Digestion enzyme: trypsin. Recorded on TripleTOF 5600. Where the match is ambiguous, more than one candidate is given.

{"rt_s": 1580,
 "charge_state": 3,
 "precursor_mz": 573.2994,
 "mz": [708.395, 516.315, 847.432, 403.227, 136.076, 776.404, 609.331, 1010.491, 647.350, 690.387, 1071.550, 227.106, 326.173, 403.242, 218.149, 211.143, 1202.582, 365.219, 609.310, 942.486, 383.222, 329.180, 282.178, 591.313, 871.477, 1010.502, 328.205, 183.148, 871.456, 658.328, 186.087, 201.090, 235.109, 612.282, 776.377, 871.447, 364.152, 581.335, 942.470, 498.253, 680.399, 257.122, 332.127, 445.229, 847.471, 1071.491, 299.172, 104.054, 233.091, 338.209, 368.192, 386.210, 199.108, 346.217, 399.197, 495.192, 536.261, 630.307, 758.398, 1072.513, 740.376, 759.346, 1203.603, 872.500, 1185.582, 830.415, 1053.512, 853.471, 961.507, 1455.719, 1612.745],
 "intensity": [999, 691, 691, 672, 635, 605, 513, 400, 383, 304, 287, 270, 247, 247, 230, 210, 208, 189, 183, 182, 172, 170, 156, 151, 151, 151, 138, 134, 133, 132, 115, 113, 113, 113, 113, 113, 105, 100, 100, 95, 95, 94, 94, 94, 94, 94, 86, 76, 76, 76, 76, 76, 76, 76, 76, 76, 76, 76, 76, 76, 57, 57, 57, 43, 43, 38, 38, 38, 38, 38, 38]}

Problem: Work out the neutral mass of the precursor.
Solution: That works out to 1716.876 Da: (m/z − 1.00728) × 3.

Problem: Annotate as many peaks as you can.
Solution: 218.149 = y2; 403.227 = y4; 516.315 = y5; 647.350 = y6; 776.404 = y7; 847.432 = y8; 1010.502 = y9; 211.143 = b2; 282.178 = b3; 383.222 = b4; 609.331 = b6; 708.395 = b7; 871.456 = b8; 942.486 = b9; 1071.550 = b10; 1202.582 = b11; 329.180 = y3-17; 386.210 = y4-17; 758.398 = y7-18; 830.415 = y8-17; 365.219 = b4-18; 591.313 = b6-18; 690.387 = b7-18; 1053.512 = b10-18; 183.148 = a2; 680.399 = a7; 186.087 = internal GQ; 199.108 = internal TP; 235.109 = internal YA; 257.122 = internal GQA; 299.172 = internal LGQ; 326.173 = internal PEV; 332.127 = internal AEM; 364.152 = internal YAE; 495.192 = internal YAEM; 104.054 = immonium M; 136.076 = immonium Y

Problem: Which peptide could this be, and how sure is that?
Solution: PIATPEVYAEMLGQAK (confidence 0.99)

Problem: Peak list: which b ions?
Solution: b2, b3, b4, b6, b7, b8, b9, b10 and b11.

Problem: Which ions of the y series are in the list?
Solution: y2, y4, y5, y6, y7, y8 and y9.

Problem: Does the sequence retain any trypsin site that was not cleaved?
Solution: Zero.

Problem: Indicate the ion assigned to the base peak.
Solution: The ion b7 gives the peak at m/z 708.395; it corresponds to the first 7 residues (PIATPEV), charge 1+.